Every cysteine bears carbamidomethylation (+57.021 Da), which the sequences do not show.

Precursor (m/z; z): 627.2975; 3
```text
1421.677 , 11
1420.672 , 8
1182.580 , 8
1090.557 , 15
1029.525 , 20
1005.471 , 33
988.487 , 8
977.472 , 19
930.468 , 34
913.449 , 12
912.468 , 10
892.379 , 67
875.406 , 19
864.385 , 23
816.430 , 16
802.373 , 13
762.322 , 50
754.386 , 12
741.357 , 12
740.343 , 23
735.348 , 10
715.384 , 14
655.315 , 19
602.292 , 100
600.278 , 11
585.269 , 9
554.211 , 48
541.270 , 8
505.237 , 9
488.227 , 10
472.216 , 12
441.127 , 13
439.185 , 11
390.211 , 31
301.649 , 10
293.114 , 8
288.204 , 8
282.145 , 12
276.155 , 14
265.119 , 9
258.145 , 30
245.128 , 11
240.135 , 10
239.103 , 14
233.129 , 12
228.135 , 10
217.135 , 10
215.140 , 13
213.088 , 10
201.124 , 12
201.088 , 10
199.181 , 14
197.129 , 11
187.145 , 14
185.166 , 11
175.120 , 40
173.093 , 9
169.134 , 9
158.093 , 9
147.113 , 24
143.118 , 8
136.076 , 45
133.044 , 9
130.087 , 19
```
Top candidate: AERDQYELLCPDNTR, probability 0.99
Formula: C77H122N24O29S; Calculated mass: 1878.8530 Da; Mass error: +9.4 ppm; Matched intensity: 48%; Bonds covered: 10 of 14; From protein: Transferrin-like domain-containing protein (Tf, H0UWJ0); Organism: Cavia porcellus; Residues the ladder does not order: A1-E2, R3-D4, Y6-E7, N13-T14
Matched peaks:
```text
1421.677 , 11 = none
1420.672 , 8 = none
1182.580 , 8 = none
1090.557 , 15 = none
1029.525 , 20 = none
1005.471 , 33 = b8
988.487 , 8 = y8
977.472 , 19 = a8
930.468 , 34 = none
913.449 , 12 = none
912.468 , 10 = none
892.379 , 67 = b7
875.406 , 19 = y7
864.385 , 23 = a7
816.430 , 16 = none
802.373 , 13 = none
762.322 , 50 = y6
754.386 , 12 = none
741.357 , 12 = none
740.343 , 23 = none
735.348 , 10 = none
715.384 , 14 = none
655.315 , 19 = none
602.292 , 100 = y5
600.278 , 11 = b5
585.269 , 9 = y5-NH3
554.211 , 48 = none
541.270 , 8 = none
505.237 , 9 = y4
488.227 , 10 = none
472.216 , 12 = b4
441.127 , 13 = none
439.185 , 11 = none
390.211 , 31 = y3
301.649 , 10 = y5²⁺
293.114 , 8 = int YE
288.204 , 8 = none
282.145 , 12 = none
276.155 , 14 = none
265.119 , 9 = int YE-CO
258.145 , 30 = none
245.128 , 11 = none
240.135 , 10 = none
239.103 , 14 = none
233.129 , 12 = none
228.135 , 10 = none
217.135 , 10 = none
215.140 , 13 = none
213.088 , 10 = int PD
201.124 , 12 = none
201.088 , 10 = b2
199.181 , 14 = none
197.129 , 11 = none
187.145 , 14 = none
185.166 , 11 = none
175.120 , 40 = y1
173.093 , 9 = a2
169.134 , 9 = none
158.093 , 9 = y1-NH3
147.113 , 24 = none
143.118 , 8 = none
136.076 , 45 = immonium Y
133.044 , 9 = immonium C(cam)
130.087 , 19 = none
```

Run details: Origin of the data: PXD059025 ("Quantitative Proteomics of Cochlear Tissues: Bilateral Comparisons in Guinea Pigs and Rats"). Species in the dataset: Rattus norvegicus and Cavia porcellus. The protein sample was treated with trypsin for digestion. The instrument was Q Exactive, and the fragmentation method was HCD.